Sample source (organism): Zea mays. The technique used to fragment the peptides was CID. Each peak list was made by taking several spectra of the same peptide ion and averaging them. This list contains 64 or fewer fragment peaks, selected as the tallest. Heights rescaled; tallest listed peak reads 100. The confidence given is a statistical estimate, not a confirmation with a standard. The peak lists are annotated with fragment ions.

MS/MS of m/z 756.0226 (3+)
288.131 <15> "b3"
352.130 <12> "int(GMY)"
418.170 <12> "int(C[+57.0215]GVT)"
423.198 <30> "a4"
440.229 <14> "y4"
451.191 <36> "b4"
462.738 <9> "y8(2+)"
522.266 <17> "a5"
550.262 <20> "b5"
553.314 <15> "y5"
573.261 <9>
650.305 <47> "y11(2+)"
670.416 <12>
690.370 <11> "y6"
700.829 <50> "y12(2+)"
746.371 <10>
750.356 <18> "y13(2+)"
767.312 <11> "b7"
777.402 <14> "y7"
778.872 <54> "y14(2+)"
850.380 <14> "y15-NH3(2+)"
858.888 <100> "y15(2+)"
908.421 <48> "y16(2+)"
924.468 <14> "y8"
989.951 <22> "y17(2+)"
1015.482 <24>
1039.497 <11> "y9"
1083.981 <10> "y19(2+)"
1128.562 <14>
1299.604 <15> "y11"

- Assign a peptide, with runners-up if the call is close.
  VGMYVC[+57.0215]GVTPYDFSHIGHAR
Estimated confidence: 99%

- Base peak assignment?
  The peak at m/z 858.888 is y15(2+): the last 15 residues (CGVTPYDFSHIGHAR), charge 2+.

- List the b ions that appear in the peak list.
  b3, b4, b5 and b7.

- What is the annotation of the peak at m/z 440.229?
  For m/z 440.229, the assignment is y4: the last 4 residues (GHAR), charge 1+.

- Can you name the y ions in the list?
  y4, y5, y6, y7, y8, y9, y11, y12, y13, y14, y15, y16, y17 and y19.